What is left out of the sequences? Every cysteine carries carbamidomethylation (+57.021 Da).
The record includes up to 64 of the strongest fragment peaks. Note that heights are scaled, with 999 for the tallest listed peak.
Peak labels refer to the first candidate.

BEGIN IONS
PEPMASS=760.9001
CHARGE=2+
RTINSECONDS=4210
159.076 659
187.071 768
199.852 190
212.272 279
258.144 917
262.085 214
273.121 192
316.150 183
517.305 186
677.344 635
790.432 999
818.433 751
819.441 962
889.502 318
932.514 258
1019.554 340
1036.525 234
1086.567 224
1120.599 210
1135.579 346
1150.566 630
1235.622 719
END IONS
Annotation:
790.432,y8
258.144,b3
159.076,b2
677.344,y7
1150.566,y11
889.502,y9
1036.525,y10
262.085,int NM[Oxidation]
Match: SAVLNM[Oxidation]VITETGAAK - confident
Mods: oxidation on M6; Error: -3.9 ppm; Share of listed intensity explained: 45%; Backbone bonds with an ion: 7 of 14; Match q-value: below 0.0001; Precursor neutral mass: 1519.786 Da; Order taken from the database: S1-A2, T9-K15

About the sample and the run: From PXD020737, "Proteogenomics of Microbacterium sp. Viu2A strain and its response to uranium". The analysed material came from Microbacterium sp. Experimental condition: strain: Viu2A. Proteolysis: trypsin. Acquisition was done on Q Exactive HF.